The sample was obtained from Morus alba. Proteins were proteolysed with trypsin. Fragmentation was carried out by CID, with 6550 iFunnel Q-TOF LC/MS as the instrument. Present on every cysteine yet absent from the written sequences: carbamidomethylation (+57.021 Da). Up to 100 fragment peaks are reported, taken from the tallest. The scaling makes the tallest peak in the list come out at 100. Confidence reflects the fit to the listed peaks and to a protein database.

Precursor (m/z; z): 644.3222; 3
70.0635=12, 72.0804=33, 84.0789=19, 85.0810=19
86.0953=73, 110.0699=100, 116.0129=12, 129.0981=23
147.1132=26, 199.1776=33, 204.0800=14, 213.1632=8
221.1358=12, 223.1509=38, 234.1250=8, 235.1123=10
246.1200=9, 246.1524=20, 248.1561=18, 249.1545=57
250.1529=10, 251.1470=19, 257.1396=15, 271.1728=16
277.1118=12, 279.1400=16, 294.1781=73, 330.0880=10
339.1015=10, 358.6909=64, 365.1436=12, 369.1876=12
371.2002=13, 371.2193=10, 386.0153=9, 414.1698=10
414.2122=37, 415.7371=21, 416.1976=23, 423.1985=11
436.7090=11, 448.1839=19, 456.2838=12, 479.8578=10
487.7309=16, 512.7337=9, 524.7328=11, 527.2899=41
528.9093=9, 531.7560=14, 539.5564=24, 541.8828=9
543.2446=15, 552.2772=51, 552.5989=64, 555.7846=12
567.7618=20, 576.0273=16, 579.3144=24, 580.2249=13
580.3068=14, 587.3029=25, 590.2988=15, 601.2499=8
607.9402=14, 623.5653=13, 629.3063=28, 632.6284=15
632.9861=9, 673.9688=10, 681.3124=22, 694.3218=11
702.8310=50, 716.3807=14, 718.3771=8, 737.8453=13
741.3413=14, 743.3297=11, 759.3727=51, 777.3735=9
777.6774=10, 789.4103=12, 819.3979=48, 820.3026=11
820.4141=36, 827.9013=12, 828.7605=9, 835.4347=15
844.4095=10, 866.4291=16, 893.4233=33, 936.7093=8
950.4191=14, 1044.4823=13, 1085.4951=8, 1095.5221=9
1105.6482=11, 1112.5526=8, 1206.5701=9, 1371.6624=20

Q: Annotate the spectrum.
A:
H immonium	110.0699
y2	294.1781
L/I immonium	86.0953
y6++	358.6909
y13++	759.3727
y12++	702.8310
b14++	819.3979
b4	527.2899
b3	414.2122
V immonium	72.0804
y1	147.1132
y10++	587.3029
y5	579.3144
b9-NH3++	543.2446
y6	716.3807
y14++	827.9013
internal HGVE	423.1985
y12-NH3++	694.3218
b7++	436.7090

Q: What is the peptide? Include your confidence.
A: YLHICANETIHGVEFK (confidence 99%)

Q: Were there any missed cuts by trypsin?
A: Missed sites: 0.

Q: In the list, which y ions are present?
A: y1, y2, y5, y6, y10, y12, y13 and y14.

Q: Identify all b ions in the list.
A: b3, b4, b7 and b14.